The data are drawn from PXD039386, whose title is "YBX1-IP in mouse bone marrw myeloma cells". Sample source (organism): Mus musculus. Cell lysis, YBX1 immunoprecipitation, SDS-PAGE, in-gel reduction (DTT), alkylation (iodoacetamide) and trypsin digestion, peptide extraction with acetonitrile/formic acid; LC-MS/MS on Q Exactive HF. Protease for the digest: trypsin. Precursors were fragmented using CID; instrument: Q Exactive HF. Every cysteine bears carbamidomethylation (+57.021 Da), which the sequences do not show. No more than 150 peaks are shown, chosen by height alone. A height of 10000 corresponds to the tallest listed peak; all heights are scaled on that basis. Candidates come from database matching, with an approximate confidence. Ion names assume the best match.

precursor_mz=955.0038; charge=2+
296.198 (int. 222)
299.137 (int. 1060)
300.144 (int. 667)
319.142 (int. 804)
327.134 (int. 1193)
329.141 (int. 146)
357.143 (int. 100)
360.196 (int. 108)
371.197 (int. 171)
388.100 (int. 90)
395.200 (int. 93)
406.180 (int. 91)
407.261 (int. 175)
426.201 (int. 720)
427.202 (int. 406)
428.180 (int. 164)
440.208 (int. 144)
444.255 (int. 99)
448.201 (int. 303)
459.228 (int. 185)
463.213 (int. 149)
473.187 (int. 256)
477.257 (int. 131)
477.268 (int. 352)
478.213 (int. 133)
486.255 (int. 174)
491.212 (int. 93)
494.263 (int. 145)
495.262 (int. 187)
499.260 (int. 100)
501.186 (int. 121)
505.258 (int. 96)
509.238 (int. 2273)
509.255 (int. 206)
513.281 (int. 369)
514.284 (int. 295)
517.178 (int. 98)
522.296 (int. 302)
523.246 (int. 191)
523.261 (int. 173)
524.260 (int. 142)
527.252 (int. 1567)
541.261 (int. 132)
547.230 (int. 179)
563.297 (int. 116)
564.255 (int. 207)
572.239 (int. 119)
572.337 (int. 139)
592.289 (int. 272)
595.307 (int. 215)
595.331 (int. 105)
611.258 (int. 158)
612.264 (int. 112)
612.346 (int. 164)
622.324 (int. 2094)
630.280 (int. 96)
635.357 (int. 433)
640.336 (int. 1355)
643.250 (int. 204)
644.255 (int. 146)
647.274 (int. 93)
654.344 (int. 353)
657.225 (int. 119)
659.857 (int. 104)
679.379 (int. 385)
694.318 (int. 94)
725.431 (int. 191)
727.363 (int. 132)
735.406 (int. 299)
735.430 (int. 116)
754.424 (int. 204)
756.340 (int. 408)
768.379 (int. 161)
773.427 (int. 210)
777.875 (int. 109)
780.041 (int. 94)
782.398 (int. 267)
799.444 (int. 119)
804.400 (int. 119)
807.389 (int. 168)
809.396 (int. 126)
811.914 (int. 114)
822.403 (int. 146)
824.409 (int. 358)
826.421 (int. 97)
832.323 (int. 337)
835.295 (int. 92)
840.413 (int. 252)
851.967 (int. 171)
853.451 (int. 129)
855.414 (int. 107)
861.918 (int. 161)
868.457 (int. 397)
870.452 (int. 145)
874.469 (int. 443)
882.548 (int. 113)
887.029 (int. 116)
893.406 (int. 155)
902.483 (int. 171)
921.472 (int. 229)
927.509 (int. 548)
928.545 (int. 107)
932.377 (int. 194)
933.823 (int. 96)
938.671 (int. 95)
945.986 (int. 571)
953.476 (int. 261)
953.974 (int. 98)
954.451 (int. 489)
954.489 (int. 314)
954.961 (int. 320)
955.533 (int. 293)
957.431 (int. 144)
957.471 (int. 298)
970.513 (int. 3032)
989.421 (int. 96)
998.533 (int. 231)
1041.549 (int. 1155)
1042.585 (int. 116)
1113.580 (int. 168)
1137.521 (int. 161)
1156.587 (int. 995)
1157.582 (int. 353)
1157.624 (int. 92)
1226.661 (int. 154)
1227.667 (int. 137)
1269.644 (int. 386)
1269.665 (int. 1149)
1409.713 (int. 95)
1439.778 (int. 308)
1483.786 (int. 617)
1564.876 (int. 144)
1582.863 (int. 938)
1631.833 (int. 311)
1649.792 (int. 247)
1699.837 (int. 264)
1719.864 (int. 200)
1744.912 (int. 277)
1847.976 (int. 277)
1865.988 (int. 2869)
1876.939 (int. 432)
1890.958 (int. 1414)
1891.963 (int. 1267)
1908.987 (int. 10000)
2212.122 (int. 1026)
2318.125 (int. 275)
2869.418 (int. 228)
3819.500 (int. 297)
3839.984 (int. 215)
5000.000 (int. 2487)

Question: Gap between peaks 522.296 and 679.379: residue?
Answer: The spacing of 157.083 matches arginine (R) with citrullination, whose residue mass is 157.085.

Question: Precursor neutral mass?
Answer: (m/z − 1.00728) × 2 = 1907.993 Da.

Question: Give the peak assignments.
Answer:
407.261 y3 +FIK
522.296 y4 +D
679.379 y5 +R[Deamidated]
970.513 y8 +PGH
1041.549 y9 +A
1156.587 y10 +D
1269.665 y11 +I
1483.786 y13 +TI
1582.863 y14 +V
327.134 b2 +YY
426.201 b3 +V
527.252 b4 +T
640.336 b5 +I
868.457 b7 +ID
1649.792 b14
505.258 y4-NH3
1564.876 y14-H2O
509.238 b4-H2O
622.324 b5-H2O
735.406 b6-H2O
921.472 b8-H2O
299.137 a2
499.260 a4
945.986 prec-H2O^2+
1908.987 prec
477.268 int(YVTI)
564.255 int(PGHR[Deamidated]D)
427.202 b3 13C
1157.582 y10 13C

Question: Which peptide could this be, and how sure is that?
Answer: YYVTIIDAPGHR[Deamidated]DFIK (90%)

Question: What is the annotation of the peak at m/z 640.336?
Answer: Identity of m/z 640.336: b5 - the first 5 residues (YYVTI), charge 1+.

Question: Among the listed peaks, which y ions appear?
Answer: y3, y4, y5, y8, y9, y10, y11, y13 and y14.